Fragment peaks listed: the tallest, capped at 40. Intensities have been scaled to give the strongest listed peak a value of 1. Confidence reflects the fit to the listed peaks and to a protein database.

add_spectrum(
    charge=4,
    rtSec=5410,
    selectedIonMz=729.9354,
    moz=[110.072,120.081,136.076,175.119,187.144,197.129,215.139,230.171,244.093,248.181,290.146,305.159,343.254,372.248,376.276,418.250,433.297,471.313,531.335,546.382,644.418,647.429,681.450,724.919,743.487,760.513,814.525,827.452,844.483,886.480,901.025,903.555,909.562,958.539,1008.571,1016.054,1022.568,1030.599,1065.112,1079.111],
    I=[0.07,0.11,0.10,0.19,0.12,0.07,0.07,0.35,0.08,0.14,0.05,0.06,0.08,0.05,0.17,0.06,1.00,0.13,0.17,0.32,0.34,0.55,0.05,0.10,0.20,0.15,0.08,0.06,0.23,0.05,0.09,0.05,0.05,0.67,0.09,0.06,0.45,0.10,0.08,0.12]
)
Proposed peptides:
#1 (tmt)-STLLVATDVYRPAAIDQLITLGK(tmt) (prob. 0.99)
Modifications: a TMT 6/10/11-plex tag on the N-terminus and a TMT 6/10/11-plex tag on K23
Molecular formula: C127[13C]8H228N30[15N]2O38
Calculated mass: 2915.7101 Da
Mass error: +0.8 ppm
Neutral mass: 2915.712 Da
Residues the ladder does not order: S1-T2, T7-D8, V9-R11, P12-A14
Explained peaks:
immonium Y 136.076
TL-CO internal 187.144
TL-H2O internal 197.129
TL internal 215.139
whole tag 230.171
DQ internal 244.093
y5-NH3++ 372.248
y1 376.276
b2 418.250
y2 433.297
b3 531.335
y3 546.382
b4 644.418
y4 647.429
b11++ 724.919
b5 743.487
y5 760.513
b6 814.525
b14++ 844.483
b15++ 901.025
b16++ 958.539
b17++ 1022.568
b8 1030.599
b18++ 1079.111

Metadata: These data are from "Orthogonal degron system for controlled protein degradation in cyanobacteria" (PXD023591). Organism: Synechococcus elongatus PCC 7942 = FACHB-805. Experimental condition: strain: PCC 7942; method: TMT labelling, nanoLC-MS/MS Q Exactive HF-X, HCD DDA; mixed conditions: uninduced, 2 h induced, 4 h induced degron system (3 replicates each). Digestion protease: trypsin.